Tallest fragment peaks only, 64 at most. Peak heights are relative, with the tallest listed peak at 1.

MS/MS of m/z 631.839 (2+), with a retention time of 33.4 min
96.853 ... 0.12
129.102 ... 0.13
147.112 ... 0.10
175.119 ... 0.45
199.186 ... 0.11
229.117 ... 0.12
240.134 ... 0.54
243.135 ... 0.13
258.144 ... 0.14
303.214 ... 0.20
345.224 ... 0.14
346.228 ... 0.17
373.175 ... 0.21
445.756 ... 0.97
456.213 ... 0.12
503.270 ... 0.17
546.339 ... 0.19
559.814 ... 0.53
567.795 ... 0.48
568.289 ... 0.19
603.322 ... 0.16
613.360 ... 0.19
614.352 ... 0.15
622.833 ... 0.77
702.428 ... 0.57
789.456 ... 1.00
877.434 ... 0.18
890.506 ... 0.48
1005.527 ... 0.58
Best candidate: GSLDTSGVKDRK [very high, 99%]
Mods: none; Intensity explained: 75%; Backbone bonds with an ion: 9 of 11; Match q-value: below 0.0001; From protein: Small ribosomal subunit protein uS12 (rpsL, Q9HWD0); Organism: Pseudomonas aeruginosa; Measured neutral mass: 1261.663 Da; Order not shown by the fragments: G7-V8, K9-D10
Fragment annotation: [(147.112, "y1"), (303.214, "y2"), (546.339, "y4"), (702.428, "y6"), (789.456, "y7"), (890.506, "y8"), (445.756, "y8^2"), (1005.527, "y9"), (503.270, "y9^2"), (559.814, "y10^2"), (603.322, "y11^2"), (258.144, "b3"), (373.175, "b4"), (129.102, "y1-H2O"), (240.134, "b3-H2O"), (456.213, "b5-H2O"), (622.833, "p-H2O^2"), (229.117, "internal LD")]

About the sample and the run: Source species: Pseudomonas aeruginosa PAO1. Conditions of this sample: strain: PAO1; material: cell lysate; medium: iron-starvation medium. The protease here was trypsin. Analysis was carried out on Q Exactive.